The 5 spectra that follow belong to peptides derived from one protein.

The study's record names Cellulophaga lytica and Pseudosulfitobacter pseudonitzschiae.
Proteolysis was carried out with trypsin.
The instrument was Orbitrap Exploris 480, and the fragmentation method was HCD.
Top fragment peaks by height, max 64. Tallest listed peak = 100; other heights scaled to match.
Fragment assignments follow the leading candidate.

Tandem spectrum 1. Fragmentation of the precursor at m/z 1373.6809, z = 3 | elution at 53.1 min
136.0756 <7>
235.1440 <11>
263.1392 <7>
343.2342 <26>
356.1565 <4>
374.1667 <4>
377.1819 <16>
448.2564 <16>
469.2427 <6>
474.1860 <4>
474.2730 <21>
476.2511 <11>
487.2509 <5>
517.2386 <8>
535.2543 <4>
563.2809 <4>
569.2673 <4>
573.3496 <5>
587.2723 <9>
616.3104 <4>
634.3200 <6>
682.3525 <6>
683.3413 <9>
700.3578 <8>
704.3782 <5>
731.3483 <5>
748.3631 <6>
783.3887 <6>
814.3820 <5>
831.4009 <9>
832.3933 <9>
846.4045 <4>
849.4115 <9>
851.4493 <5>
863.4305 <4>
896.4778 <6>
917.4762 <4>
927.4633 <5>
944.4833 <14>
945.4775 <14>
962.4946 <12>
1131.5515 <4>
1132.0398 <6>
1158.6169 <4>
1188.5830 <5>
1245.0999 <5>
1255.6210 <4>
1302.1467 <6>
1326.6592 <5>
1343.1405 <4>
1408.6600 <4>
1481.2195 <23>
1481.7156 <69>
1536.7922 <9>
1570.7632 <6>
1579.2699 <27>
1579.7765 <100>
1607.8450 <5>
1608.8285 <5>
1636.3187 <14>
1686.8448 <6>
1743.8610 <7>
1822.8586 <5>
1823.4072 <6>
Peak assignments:
343.23 → y3 +PVK
474.27 → y4 +M
704.38 → y6 +MV
851.45 → y7 +F
1255.62 → y10 +FQE
1326.66 → y11 +A
1536.79 → y13 +PI
1607.85 → y14 +A
1481.22 → y27²⁺
1579.27 → y29²⁺ +PV
263.14 → b2 +YV
377.18 → b4 +GG
476.25 → b5 +V
563.28 → b6 +S
634.32 → b7 +A
748.36 → b8 +N
849.41 → b9 +T
962.49 → b10 +L
1158.62 → b12 +PV
1570.76 → y29-NH3²⁺
616.31 → b7-H2O
831.40 → b9-H2O
944.48 → b10-H2O
235.14 → a2
448.26 → a5
374.17 → internal-SANT
474.19 → internal-PMMN
587.27 → internal-PMMNI
136.08 → Y immonium
1481.72 → y27²⁺+i
Sequence: YVGGVSANTLPVPMMNIINGGSHSDAPIAFQEFMVMPVK
Conf.: 99%

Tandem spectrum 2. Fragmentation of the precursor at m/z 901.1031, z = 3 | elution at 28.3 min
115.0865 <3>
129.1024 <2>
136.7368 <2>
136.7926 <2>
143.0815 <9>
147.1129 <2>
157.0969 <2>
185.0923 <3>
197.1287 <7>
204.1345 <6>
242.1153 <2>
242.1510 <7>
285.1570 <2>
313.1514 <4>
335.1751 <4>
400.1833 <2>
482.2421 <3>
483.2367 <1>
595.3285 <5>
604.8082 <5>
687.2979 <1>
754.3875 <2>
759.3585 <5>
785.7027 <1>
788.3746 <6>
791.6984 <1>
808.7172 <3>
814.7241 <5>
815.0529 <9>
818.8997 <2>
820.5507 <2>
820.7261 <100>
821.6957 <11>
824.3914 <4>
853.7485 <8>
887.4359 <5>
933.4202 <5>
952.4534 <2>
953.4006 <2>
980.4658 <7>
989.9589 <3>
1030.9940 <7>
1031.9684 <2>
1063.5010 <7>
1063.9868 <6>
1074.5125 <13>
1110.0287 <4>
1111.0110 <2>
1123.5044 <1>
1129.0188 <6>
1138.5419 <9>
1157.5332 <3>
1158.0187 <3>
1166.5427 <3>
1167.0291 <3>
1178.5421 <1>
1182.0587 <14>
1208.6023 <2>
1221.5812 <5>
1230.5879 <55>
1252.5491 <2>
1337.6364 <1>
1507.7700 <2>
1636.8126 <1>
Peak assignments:
147.11 → y1 +K
204.13 → y2 +G
335.18 → y3 +M
482.24 → y4 +F
595.33 → y5 +I
824.39 → y8 +GGD
1208.60 → y11 +LRD
604.81 → y11²⁺
1337.64 → y12 +E
1507.77 → y14 +AV
754.39 → y14²⁺
1636.81 → y15 +E
818.90 → y15²⁺
887.44 → y16²⁺ +H
980.47 → y18²⁺ +GE
1030.99 → y19²⁺ +T
1074.51 → y20²⁺ +S
1110.03 → y21²⁺ +A
1138.54 → y22²⁺ +G
1182.06 → y23²⁺ +S
1230.59 → y24²⁺ +P
820.73 → y24³⁺
853.75 → y25³⁺ +V
143.08 → b2 +AA
242.15 → b3 +V
129.10 → y1-H2O
1221.58 → y24-H2O²⁺
115.09 → a2
157.10 → internal-PS-CO
185.09 → internal-PS
197.13 → internal-VP
242.12 → internal-PSG
313.15 → internal-PSGA
400.18 → internal-PSGAS
Sequence: AAVPSGASTGEHEAVELRDGGDIFMGK
Conf.: 99%

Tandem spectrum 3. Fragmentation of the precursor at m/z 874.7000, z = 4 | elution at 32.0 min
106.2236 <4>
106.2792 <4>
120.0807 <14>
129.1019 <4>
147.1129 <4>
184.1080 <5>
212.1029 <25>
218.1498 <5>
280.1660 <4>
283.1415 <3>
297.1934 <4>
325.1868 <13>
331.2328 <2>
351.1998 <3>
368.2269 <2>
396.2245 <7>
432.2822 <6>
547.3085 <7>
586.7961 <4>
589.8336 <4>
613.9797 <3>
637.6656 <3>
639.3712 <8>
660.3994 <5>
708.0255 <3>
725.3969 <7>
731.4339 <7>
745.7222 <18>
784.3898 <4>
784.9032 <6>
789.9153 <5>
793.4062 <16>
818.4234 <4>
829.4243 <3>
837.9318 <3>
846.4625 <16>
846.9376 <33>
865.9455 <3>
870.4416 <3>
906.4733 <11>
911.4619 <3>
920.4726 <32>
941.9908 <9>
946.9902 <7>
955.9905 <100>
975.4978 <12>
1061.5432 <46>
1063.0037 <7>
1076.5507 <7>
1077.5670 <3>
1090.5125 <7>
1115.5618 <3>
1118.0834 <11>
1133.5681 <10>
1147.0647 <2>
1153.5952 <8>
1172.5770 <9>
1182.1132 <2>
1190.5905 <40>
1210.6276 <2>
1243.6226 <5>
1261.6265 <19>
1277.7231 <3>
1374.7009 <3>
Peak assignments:
147.11 → y1 +K
218.15 → y2 +A
331.23 → y3 +I
432.28 → y4 +T
547.31 → y5 +D
660.40 → y6 +L
731.43 → y7 +A
846.46 → y8 +D
975.50 → y9 +E
1076.55 → y10 +T
1133.57 → y11 +G
1190.59 → y12 +G
1261.63 → y13 +A
1374.70 → y14 +L
793.41 → y16²⁺ +PN
589.83 → b11²⁺
1277.72 → b12 +V
639.37 → b12²⁺
725.40 → b14²⁺ +GD
789.92 → b15²⁺ +E
818.42 → b16²⁺ +G
846.94 → b17²⁺ +G
920.47 → b18²⁺ +F
613.98 → b18³⁺
955.99 → b19²⁺ +A
637.67 → b19³⁺
1061.54 → b21²⁺ +PN
708.03 → b21³⁺
1118.08 → b22²⁺ +L
745.72 → b22³⁺
1153.60 → b23²⁺ +A
1182.11 → b24²⁺ +G
1210.63 → b25²⁺ +G
129.10 → y1-H2O
829.42 → y8-NH3
1115.56 → y11-H2O
1172.58 → y12-H2O
586.80 → y12-H2O²⁺
1243.62 → y13-H2O
784.39 → y16-H2O²⁺
784.90 → y16-NH3²⁺
837.93 → b17-H2O²⁺
911.46 → b18-H2O²⁺
946.99 → b19-H2O²⁺
870.44 → precursor-NH3⁴⁺
184.11 → internal-PN-CO
212.10 → internal-PN
283.14 → internal-APN
325.19 → internal-PNL
396.22 → internal-APNL
120.08 → F immonium
Sequence: KVLHDRGLSTAVGDEGGFAPNLAGGTEDALDTIAK
Conf.: 99%

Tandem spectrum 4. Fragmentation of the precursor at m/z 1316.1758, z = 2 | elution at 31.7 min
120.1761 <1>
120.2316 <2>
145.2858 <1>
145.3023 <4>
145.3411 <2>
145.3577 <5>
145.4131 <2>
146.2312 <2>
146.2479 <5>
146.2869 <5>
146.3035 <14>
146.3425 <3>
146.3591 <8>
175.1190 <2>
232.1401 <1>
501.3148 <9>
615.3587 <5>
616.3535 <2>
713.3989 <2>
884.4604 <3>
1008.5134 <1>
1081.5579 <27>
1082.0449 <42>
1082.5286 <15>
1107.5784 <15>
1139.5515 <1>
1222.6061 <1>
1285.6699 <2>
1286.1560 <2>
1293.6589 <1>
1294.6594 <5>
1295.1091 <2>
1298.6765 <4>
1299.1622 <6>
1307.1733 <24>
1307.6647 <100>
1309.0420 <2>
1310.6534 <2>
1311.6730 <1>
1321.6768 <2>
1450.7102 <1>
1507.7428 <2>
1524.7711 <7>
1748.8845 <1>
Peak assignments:
175.12 → y1 +R
232.14 → y2 +G
501.31 → y5 +GVL
615.36 → y6 +N
1008.51 → y9 +YTE
1107.58 → y10 +V
1222.61 → y11 +D
1321.68 → y12 +V
1450.71 → y13 +E
1081.56 → y20²⁺
713.40 → b6
884.46 → b8 +GN
1524.77 → b14
1293.66 → b12-NH3
1507.74 → b14-NH3
1307.17 → precursor-H2O²⁺
1307.66 → precursor-NH3²⁺
Sequence: QILDSRGNPTVEVDVYTENGVLGR
Conf.: 99%

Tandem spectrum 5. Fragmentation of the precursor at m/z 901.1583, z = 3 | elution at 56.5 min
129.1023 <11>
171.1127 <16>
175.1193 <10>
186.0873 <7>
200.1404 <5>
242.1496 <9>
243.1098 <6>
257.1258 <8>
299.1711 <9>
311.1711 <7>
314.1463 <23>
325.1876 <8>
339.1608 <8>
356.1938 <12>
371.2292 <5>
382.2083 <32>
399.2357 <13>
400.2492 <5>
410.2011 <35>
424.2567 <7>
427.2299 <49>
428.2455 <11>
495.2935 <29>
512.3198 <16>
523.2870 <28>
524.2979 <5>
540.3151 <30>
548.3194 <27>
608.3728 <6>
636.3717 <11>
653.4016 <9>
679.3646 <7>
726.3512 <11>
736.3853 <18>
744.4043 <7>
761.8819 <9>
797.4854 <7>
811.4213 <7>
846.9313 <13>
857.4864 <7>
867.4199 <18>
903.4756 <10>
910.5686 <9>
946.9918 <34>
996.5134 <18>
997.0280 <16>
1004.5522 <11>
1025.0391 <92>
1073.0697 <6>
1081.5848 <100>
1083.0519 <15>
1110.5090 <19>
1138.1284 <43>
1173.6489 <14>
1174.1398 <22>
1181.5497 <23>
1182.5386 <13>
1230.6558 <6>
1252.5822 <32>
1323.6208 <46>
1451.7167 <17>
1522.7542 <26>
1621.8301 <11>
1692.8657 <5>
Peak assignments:
175.12 → y1 +R
548.32 → y4 +PLY
679.36 → y5 +M
736.39 → y6 +G
867.42 → y7 +M
1110.51 → y9 +NE
1181.55 → y10 +A
1252.58 → y11 +A
1323.62 → y12 +A
1451.72 → y13 +K
726.35 → y13²⁺
1522.75 → y14 +A
761.88 → y14²⁺
1621.83 → y15 +V
811.42 → y15²⁺
1692.87 → y16 +A
846.93 → y16²⁺
903.48 → y17²⁺ +L
946.99 → y18²⁺ +S
996.51 → y19²⁺ +V
1025.04 → y20²⁺ +G
1081.58 → y21²⁺ +L
1138.13 → y22²⁺ +I
1173.65 → y23²⁺ +A
1230.66 → y24²⁺ +N
171.11 → b2 +LG
242.15 → b3 +A
356.19 → b4 +N
427.23 → b5 +A
540.32 → b6 +I
653.40 → b7 +L
1073.07 → y21-NH3²⁺
339.16 → b4-NH3
410.20 → b5-NH3
523.29 → b6-NH3
636.37 → b7-NH3
1174.14 → b25-NH3²⁺
399.24 → a5
512.32 → a6
186.09 → internal-AN
200.14 → internal-AK
243.11 → internal-GAN
257.13 → internal-ANA
299.17 → internal-NAI
314.15 → internal-GANA
371.23 → internal-VSLA
Sequence: LGANAILGVSLAVAKAAANEMGMPLYR
Conf.: 99%

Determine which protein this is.
Enolase (eno, F0RF21, Cellulophaga lytica).

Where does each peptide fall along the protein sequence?
QILDSRGNPTVEVDVYTENGVLGR (11-34), AAVPSGASTGEHEAVELRDGGDIFMGK (35-61), LGANAILGVSLAVAKAAANEMGMPLYR (105-131), YVGGVSANTLPVPMMNIINGGSHSDAPIAFQEFMVMPVK (132-170), KVLHDRGLSTAVGDEGGFAPNLAGGTEDALDTIAK (190-224).

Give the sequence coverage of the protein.
Coverage by residue: 152 of 430 (35%).